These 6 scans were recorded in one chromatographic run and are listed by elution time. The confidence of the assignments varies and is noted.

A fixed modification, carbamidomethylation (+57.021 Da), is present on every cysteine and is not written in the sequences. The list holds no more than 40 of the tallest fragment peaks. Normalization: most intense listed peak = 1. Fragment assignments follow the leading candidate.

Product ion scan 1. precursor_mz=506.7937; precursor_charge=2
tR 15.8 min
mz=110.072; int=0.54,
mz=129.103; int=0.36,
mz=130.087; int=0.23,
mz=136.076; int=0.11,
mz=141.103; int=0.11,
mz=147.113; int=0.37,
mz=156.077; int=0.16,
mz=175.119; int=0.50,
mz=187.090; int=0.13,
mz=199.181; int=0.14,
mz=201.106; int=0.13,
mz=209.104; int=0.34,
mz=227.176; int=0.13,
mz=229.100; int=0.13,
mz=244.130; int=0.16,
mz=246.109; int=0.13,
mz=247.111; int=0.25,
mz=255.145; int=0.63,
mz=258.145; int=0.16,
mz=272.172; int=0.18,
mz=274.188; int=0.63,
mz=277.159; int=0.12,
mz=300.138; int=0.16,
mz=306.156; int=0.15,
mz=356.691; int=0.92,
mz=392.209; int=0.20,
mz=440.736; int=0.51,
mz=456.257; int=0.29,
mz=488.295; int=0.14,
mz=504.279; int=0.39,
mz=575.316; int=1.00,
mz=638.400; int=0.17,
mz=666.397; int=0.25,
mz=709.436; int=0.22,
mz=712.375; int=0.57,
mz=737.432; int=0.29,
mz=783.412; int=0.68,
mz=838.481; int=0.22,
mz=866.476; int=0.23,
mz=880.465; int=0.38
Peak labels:
| m/z | ion |
|---|---|
| 147.113 | y1 |
| 456.257 | b4 |
| 277.159 | b5^2 |
| 666.397 | b6 |
| 737.432 | b7 |
| 866.476 | b8 |
| 129.103 | y1-H2O |
| 130.087 | y1-NH3 |
| 258.145 | y2-H2O |
| 638.400 | a6 |
| 709.436 | a7 |
| 838.481 | a8 |
Proposed sequence: RAEVPLAEK
Assignment confidence: 99%

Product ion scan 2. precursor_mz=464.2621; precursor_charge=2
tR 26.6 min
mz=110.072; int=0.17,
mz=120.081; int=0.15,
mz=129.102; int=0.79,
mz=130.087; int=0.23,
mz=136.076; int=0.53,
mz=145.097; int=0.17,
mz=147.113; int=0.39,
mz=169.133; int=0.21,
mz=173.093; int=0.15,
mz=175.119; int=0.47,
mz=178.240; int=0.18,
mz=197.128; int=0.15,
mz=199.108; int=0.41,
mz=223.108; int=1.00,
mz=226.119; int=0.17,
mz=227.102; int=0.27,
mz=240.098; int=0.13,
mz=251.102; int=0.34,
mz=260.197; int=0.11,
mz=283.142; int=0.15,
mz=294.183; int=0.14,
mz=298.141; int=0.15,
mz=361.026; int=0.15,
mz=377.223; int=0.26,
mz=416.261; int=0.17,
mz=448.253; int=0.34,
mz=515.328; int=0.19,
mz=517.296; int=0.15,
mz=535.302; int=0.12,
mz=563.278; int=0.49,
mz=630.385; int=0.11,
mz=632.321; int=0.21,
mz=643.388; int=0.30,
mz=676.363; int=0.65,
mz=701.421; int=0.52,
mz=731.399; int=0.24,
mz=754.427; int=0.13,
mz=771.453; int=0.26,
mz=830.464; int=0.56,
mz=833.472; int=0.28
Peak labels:
| m/z | ion |
|---|---|
| 175.119 | y1 |
| 632.321 | y5 |
| 731.399 | y6 |
| 197.128 | b2 |
| 169.133 | a2 |
Proposed sequence: VPVTMPQR
Assignment confidence: 55%
Not ruled out: PELSSPAVK (15%)

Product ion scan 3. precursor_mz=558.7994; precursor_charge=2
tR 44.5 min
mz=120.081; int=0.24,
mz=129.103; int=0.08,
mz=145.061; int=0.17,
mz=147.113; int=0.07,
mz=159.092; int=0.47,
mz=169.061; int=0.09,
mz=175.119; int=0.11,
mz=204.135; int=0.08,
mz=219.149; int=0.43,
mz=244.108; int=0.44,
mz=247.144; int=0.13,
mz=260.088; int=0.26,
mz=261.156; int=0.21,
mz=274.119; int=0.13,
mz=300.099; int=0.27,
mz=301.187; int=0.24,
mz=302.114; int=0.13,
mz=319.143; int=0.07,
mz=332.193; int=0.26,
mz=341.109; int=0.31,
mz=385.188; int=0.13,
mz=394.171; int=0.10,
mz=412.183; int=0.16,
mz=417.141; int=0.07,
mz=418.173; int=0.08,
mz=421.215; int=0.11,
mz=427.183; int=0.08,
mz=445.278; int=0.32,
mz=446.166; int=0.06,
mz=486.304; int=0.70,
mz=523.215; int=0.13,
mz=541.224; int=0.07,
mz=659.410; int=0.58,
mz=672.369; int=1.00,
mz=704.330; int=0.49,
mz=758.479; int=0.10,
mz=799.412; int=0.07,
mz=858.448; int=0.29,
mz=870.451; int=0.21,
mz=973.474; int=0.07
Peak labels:
| m/z | ion |
|---|---|
| 147.113 | y1 |
| 204.135 | y2 |
| 261.156 | y3 |
| 332.193 | y4 |
| 445.278 | y5 |
| 659.410 | y7 |
| 758.479 | y8 |
| 129.103 | y1-H2O |
| 169.061 | b2-H2O |
| 341.109 | b4-H2O |
| 541.224 | b6-H2O |
Proposed sequence: EGDGVTILAGGK
Assignment confidence: 99%
Apparently also in the isolation window: SGDWDAPITR (2+, m/z 559.27): b2 145.061, y1 175.119, b3 260.088, b4 446.166, y4 486.304, y6 672.369, y7 858.448, y8 973.474

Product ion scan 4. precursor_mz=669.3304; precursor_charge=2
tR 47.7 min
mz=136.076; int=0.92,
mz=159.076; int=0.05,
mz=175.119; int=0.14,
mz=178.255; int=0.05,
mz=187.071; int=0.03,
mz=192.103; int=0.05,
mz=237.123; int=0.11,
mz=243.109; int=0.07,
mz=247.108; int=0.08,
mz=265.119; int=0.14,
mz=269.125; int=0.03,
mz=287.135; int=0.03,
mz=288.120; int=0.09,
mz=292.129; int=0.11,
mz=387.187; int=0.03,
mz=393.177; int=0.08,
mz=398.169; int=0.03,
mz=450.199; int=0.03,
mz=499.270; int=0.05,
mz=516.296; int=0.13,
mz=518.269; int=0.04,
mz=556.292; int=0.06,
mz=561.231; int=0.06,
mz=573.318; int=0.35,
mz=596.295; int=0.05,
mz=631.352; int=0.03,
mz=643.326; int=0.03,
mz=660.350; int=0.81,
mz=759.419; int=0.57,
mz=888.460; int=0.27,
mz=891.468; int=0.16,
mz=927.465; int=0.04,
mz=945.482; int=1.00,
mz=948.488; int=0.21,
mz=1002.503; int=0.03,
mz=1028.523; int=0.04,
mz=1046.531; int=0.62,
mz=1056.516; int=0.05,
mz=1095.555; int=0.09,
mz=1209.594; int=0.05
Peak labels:
| m/z | ion |
|---|---|
| 175.119 | y1 |
| 516.296 | y4 |
| 573.318 | y5 |
| 660.350 | y6 |
| 759.419 | y7 |
| 888.460 | y8 |
| 945.482 | y9 |
| 1046.531 | y10 |
| 1209.594 | y11 |
| 292.129 | b3 |
| 393.177 | b4 |
| 450.199 | b5 |
| 499.270 | y4-NH3 |
| 556.292 | y5-NH3 |
| 643.326 | y6-NH3 |
| 927.465 | y9-H2O |
| 1028.523 | y10-H2O |
| 596.295 | y11-H2O^2 |
| 561.231 | b6-H2O |
| 159.076 | int(TG) |
| 187.071 | int(GE) |
| 237.123 | int(YT-CO) |
| 247.108 | int(YT-H2O) |
| 265.119 | int(YT) |
| 288.120 | int(TGE) |
| 387.187 | int(TGEV) |
| 136.076 | Y immonium |
Proposed sequence: GAYTGEVSGPMLR
Assignment confidence: 99%
Apparently also in the isolation window: GGQFGPYLQSQR (2+, m/z 669.33): b3 243.109, y4 518.269, y5 631.352, y7 891.468, y8 948.488, y9 1095.555

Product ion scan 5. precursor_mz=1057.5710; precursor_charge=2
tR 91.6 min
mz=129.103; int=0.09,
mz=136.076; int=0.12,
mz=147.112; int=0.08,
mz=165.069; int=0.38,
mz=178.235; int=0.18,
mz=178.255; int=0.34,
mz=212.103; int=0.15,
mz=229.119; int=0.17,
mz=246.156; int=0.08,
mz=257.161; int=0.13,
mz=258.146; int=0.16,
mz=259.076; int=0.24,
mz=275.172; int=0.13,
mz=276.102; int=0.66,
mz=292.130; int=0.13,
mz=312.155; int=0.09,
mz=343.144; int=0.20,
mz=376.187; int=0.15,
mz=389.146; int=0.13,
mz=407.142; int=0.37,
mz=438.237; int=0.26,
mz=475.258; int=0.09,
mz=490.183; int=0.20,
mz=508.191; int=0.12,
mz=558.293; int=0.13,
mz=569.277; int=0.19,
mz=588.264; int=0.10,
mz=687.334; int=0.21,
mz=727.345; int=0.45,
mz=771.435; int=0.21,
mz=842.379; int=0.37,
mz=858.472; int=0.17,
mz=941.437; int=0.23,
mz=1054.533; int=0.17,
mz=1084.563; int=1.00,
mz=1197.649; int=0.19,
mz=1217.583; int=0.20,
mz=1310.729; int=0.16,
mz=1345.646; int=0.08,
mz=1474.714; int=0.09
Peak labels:
| m/z | ion |
|---|---|
| 147.112 | y1 |
| 771.435 | y8 |
| 858.472 | y9 |
| 1084.563 | y11 |
| 1197.649 | y12 |
| 1310.729 | y13 |
| 229.119 | b2 |
| 376.187 | b3 |
| 475.258 | b4 |
| 129.103 | y1-H2O |
| 687.334 | b6-H2O |
Proposed sequence: VEFVETVLLPESPAANTAVK
Assignment confidence: 90%

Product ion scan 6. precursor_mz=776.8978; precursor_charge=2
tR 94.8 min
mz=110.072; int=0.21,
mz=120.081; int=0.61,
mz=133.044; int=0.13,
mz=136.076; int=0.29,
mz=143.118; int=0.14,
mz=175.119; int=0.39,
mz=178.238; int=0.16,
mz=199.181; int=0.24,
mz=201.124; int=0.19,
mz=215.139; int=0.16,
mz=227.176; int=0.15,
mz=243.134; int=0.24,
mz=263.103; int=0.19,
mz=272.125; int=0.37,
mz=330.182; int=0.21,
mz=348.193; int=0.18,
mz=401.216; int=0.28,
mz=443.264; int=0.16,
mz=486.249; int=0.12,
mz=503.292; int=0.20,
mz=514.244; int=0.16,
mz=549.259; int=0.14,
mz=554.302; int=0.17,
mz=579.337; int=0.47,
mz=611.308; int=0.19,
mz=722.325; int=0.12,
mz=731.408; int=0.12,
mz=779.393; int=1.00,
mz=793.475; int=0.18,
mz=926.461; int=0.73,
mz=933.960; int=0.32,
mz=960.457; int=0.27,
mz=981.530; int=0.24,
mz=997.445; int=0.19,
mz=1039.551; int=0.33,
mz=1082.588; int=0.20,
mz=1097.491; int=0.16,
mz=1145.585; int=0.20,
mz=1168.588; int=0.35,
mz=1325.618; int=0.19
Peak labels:
| m/z | ion |
|---|---|
| 611.308 | y5 |
| 779.393 | y7 |
| 926.461 | y8 |
| 1039.551 | y9 |
| 1168.588 | y10 |
| 272.125 | b3 |
| 514.244 | b5 |
| 120.081 | F immonium |
Proposed sequence: GDVIEIFPASFTEK
Assignment confidence: 90%

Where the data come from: The sample was taken from Moorella thermoacetica ATCC 39073. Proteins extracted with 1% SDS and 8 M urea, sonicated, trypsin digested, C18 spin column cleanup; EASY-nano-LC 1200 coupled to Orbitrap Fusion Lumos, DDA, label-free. Sample details: strain: ATCC 39073. Protease used: trypsin. The spectra come from Orbitrap Fusion Lumos, and fragmentation was by HCD.